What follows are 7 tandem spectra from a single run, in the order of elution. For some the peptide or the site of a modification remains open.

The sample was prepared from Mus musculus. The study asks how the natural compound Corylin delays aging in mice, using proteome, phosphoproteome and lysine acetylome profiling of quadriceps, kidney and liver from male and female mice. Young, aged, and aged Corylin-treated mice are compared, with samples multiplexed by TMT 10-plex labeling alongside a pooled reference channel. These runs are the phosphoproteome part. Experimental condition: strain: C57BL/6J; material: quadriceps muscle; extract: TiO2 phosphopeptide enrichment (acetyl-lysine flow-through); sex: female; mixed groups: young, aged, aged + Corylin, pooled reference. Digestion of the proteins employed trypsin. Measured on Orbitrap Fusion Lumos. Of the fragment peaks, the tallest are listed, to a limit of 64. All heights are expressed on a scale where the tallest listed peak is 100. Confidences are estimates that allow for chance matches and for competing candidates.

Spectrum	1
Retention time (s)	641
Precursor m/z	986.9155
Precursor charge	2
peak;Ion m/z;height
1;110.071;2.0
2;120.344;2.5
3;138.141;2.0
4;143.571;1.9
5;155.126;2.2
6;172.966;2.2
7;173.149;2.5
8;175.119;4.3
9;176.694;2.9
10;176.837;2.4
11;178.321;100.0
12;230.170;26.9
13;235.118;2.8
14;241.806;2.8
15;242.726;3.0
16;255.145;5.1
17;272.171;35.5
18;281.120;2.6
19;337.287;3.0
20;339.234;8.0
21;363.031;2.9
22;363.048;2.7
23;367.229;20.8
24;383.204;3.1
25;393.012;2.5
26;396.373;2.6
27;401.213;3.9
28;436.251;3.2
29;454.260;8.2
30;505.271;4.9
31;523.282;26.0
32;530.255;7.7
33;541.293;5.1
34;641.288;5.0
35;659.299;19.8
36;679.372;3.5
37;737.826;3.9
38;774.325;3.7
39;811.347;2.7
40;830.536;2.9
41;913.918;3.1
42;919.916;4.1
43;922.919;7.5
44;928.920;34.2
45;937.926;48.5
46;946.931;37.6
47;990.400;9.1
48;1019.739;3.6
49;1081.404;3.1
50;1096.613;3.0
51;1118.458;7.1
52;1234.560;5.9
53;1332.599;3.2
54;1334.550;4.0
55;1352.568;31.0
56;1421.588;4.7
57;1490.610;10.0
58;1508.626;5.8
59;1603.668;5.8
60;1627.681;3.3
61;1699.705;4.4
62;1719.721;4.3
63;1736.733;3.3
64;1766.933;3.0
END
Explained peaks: 175.119 y1; 272.171 y2; 401.213 y3; 530.255 y4; 659.299 y5; 774.325 y6; 990.400 y8; 1118.458 y9; 1352.568 y11; 367.229 b1; 454.260 b2; 255.145 y2-NH3; 383.204 y3-H2O; 641.288 y5-H2O; 1334.550 y11-H2O; 1421.588 y12-H3PO4; 1508.626 y13-H3PO4; 436.251 b2-H2O; 523.282 b3-H3PO4; 737.826 b11-H3PO4++; 1603.668 b12-H3PO4; 339.234 a1; 937.926 precursor-H3PO4++; 235.118 int. PH; 110.071 H immonium; 230.170 intact tag
Rank 1: [TMT6plex]-HSS[Phospho]PHQSEDEEEPR (99%)
Chemical formula: C74[13C]4H119N23[15N]O34P
Protein match: Glycogen [starch] synthase, muscle (Gys1, Q9Z1E4)

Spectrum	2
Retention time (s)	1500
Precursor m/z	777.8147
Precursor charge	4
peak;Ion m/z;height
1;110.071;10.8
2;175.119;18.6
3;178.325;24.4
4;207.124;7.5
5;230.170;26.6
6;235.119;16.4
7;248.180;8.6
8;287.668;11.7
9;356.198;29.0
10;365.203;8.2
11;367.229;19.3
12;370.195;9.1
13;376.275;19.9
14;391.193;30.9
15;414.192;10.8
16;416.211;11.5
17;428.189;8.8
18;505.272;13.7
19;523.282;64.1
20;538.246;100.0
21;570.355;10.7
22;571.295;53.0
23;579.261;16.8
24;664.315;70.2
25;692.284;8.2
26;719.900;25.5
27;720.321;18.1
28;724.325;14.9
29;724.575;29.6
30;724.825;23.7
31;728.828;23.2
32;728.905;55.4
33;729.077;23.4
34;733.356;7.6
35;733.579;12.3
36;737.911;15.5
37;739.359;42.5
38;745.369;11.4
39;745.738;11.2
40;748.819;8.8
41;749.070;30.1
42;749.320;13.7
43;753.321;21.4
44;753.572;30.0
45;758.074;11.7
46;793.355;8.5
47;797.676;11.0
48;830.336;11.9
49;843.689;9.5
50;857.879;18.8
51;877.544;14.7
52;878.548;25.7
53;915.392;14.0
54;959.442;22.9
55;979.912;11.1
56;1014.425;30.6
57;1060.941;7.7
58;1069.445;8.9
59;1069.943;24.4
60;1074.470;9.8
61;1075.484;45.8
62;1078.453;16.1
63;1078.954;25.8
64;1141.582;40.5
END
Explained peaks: 175.119 y1; 391.193 y3; 692.284 y6; 959.442 y9; 1074.470 y10; 664.315 y12++; 793.355 y14++; 857.879 y15++; 915.392 y16++; 979.912 y17++; 367.229 b1; 428.189 b5++; 720.321 y13-NH3++; 1014.425 y18-H3PO4++; 1078.453 y19-H3PO4++; 523.282 b3-H3PO4; 753.321 precursor-H3PO4++++; 110.071 H immonium; 230.170 intact tag; 753.572 precursor-H3PO4++++ isotope; 1078.954 y19-H3PO4++ isotope
Rank 1: [TMT6plex]-HSS[Phospho]PHQS[Phospho]EDEEEPRDGPLGEDSER (75%); else [TMT6plex]-HS[Phospho]SPHQS[Phospho]EDEEEPRDGPLGEDSER (25%)
Too few site-determining ions to place the modification firmly.
Protein match: Glycogen [starch] synthase, muscle (Gys1, Q9Z1E4)

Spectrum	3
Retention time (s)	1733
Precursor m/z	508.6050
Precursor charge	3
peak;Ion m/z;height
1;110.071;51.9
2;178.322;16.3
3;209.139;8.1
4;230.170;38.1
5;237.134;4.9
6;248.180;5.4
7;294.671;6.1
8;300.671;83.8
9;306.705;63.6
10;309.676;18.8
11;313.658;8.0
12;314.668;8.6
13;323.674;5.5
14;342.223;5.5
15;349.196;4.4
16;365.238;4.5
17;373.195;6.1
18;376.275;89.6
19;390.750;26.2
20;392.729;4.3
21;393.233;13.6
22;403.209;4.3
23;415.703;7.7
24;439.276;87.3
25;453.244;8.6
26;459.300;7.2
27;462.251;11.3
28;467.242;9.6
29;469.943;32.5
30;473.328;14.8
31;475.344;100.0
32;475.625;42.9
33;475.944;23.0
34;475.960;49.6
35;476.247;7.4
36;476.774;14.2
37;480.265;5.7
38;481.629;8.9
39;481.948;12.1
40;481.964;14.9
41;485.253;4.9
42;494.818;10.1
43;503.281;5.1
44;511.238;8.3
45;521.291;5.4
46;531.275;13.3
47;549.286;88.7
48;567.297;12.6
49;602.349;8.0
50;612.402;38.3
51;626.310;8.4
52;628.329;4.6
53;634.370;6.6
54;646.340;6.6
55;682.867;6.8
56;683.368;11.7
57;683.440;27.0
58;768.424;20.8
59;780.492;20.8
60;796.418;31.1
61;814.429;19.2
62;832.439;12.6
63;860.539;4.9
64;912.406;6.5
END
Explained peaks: 376.275 y1; 475.344 y2; 612.402 y3; 306.705 y3++; 683.440 y4; 342.223 y4++; 780.492 y5; 390.750 y5++; 439.276 y6++; 393.233 b1; 480.265 b2; 912.406 b6; 462.251 b2-H2O; 549.286 b3-H3PO4; 646.340 b4-H3PO4; 814.429 b6-H3PO4; 476.247 b7-H3PO4++; 365.238 a1; 475.944 precursor-H3PO4+++; 209.139 int. HV-CO; 237.134 int. HV; 403.209 int. PPAH; 110.071 H immonium; 230.170 intact tag
Rank 1: [TMT6plex]-YSS[Phospho]PPAHVK[TMT6plex] (95%)
Chemical formula: C61[13C]8H109N14[15N]2O20P
Protein match: Titin (Ttn, A2ASS6)

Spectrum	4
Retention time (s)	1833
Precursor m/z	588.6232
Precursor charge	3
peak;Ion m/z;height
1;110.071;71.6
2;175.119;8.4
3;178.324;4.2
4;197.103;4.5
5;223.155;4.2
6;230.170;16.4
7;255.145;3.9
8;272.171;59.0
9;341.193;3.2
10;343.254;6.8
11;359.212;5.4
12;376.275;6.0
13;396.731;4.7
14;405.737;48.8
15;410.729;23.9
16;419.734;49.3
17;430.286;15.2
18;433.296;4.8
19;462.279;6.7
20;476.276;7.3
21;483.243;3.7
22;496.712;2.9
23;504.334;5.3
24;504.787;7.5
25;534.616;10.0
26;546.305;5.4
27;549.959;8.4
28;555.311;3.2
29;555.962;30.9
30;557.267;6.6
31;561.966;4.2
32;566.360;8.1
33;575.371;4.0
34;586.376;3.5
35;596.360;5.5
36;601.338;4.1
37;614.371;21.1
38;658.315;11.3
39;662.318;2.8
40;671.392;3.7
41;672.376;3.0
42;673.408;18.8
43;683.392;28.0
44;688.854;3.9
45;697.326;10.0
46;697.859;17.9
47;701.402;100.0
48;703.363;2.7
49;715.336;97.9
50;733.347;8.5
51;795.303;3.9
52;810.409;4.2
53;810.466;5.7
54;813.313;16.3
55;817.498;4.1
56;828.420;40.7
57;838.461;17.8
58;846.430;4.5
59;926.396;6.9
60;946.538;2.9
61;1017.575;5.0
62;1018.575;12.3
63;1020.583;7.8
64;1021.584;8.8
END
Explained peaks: 175.119 y1; 272.171 y2; 813.313 y7; 926.396 y8; 343.254 b1; 430.286 b2; 614.371 b4; 701.402 b5; 838.461 b6; 419.734 b6++; 476.276 b7++; 504.787 b8++; 555.311 b9++; 255.145 y2-NH3; 341.193 y3-H3PO4; 557.267 y5-H3PO4; 658.315 y6-H3PO4; 715.336 y7-H3PO4; 795.303 y7-H2O; 828.420 y8-H3PO4; 483.243 y9-H3PO4++; 662.318 y13-H3PO4++; 596.360 b4-H2O; 683.392 b5-H2O; 410.729 b6-H2O++; 546.305 b9-H2O++; 697.859 b12-H3PO4++; 586.376 a4; 673.408 a5; 810.466 a6; 555.962 precursor-H3PO4+++; 110.071 H immonium; 230.170 intact tag
Rank 1: [TMT6plex]-LSPSSHIGTSES[Phospho]PR (98%)
Chemical formula: C68[13C]4H120N20[15N]O28P
Protein match: Proline rich 33 (Prr33, A0A571BD03)

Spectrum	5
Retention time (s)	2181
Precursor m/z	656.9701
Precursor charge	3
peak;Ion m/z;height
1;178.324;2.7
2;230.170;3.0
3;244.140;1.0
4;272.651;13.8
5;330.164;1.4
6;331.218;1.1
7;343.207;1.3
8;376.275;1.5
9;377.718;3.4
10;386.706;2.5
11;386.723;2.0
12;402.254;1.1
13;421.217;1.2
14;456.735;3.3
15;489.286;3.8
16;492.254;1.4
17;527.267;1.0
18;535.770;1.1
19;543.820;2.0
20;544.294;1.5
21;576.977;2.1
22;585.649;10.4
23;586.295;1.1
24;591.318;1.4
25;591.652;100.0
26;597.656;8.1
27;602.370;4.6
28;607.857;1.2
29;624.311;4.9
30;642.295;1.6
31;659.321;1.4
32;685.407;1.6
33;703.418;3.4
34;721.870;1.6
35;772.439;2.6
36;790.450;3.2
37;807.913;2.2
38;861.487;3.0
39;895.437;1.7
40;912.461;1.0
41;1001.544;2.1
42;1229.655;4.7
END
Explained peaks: 331.218 b1; 402.254 b2; 489.286 b3; 602.370 b4; 703.418 b5; 790.450 b6; 861.487 b7; 244.140 y2-H3PO4; 544.294 y5-H3PO4; 272.651 y5-H3PO4++; 659.321 y6-H3PO4; 330.164 y6-H3PO4++; 386.706 y7-H3PO4++; 685.407 b5-H2O; 772.439 b6-H2O; 1001.544 b9-H3PO4; 1229.655 b11-H3PO4; 624.311 precursor-H3PO4+++; 230.170 intact tag
Rank 1: [TMT6plex]-TASLTSAAS[Phospho]IDGSRS[Phospho]R (65%); else [TMT6plex]-TASLTSAAS[Phospho]IDGS[Phospho]RSR (30%)
Too few site-determining ions to place the modification firmly.
Protein match: Protein NDRG2 (Ndrg2, Q9QYG0)

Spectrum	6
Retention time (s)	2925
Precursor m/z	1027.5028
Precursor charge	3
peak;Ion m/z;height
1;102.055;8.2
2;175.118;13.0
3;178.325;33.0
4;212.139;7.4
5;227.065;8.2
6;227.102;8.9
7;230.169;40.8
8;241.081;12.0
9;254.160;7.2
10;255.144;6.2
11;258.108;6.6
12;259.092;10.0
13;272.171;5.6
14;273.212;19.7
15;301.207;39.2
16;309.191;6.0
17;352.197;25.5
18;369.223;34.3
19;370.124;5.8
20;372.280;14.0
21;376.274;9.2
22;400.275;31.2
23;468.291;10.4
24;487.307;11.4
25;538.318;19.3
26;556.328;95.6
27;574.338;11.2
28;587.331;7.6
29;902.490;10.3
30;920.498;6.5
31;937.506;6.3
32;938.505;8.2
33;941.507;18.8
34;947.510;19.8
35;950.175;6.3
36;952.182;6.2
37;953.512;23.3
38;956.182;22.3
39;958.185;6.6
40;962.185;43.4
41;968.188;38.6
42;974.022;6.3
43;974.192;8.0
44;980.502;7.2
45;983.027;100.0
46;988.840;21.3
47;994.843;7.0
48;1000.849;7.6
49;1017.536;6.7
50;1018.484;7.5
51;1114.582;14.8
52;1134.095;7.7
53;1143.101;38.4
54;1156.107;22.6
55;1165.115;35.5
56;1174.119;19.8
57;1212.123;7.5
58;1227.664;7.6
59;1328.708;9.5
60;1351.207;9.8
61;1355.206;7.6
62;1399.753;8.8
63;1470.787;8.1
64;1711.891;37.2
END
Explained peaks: 175.118 y1; 272.171 y2; 369.223 y3; 468.291 y4; 1114.582 y11; 1227.664 y12; 1328.708 y13; 1399.753 y14; 1470.787 y15; 1711.891 y18; 983.027 y20++; 301.207 b1; 400.275 b2; 487.307 b3; 254.160 y2-H2O; 255.144 y2-NH3; 352.197 y3-NH3; 974.022 y20-H2O++; 1017.536 y21-H3PO4++; 1165.115 y24-H3PO4++; 556.328 b4-H3PO4; 1018.484 b8-H3PO4; 273.212 a1; 372.280 a2; 994.843 precursor-H3PO4+++; 230.169 intact tag
Rank 1: [TMT6plex]-AVSS[Phospho]PPTS[Phospho]PRPGSAATISSSASNIVPPR (90%); else [TMT6plex]-AVSSPPT[Phospho]S[Phospho]PRPGSAATISSSASNIVPPR (10%)
Too few site-determining ions to place the modification firmly.
Chemical formula: C122[13C]4H213N36[15N]O48P2
Protein match: Signal recognition particle subunit SRP72 (Srp72, F8VQC1)

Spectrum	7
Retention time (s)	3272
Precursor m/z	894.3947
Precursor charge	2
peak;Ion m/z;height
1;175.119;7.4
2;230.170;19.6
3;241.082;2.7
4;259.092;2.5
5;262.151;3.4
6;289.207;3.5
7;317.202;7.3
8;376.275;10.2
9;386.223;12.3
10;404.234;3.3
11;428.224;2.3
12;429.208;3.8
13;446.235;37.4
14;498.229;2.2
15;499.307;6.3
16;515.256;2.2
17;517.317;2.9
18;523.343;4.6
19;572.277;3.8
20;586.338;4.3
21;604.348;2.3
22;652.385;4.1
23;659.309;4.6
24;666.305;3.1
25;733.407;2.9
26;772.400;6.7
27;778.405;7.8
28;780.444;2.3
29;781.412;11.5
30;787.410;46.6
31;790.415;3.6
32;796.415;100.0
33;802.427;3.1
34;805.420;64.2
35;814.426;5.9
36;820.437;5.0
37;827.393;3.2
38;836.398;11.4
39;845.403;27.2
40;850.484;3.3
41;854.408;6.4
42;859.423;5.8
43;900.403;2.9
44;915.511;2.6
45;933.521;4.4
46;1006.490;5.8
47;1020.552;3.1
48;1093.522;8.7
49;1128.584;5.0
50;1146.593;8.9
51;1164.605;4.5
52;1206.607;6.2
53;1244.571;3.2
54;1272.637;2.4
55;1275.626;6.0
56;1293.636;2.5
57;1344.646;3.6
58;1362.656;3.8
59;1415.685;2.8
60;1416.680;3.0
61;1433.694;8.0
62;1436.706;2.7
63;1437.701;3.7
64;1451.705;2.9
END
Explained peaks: 175.119 y1; 262.151 y2; 446.235 y4; 317.202 b1; 428.224 y4-H2O; 429.208 y4-NH3; 515.256 y5-H3PO4; 572.277 y6-H3PO4; 659.309 y7-H3PO4; 772.400 y8-H3PO4; 859.423 y9-H3PO4; 1006.490 y10-H3PO4; 1093.522 y11-H3PO4; 1206.607 y12-H3PO4; 386.223 b2-H3PO4; 499.307 b3-H3PO4; 586.338 b4-H3PO4; 666.305 b4-H2O; 733.407 b5-H3PO4; 820.437 b6-H3PO4; 900.403 b6-H2O; 933.521 b7-H3PO4; 1020.552 b8-H3PO4; 1244.571 b10-H3PO4; 289.207 a1; 845.403 precursor-H3PO4++; 230.170 intact tag
Rank 1: [TMT6plex]-SS[Phospho]LSFSLSGS[Phospho]PSSR (75%); else [TMT6plex]-S[Phospho]SLSFSLSGS[Phospho]PSSR (10%); else [TMT6plex]-SSLS[Phospho]FSLSGS[Phospho]PSSR (10%)
Too few site-determining ions to place the modification firmly.
Protein match: Unconventional myosin-XVIIIa (Myo18a, A0A4Y5WWJ7)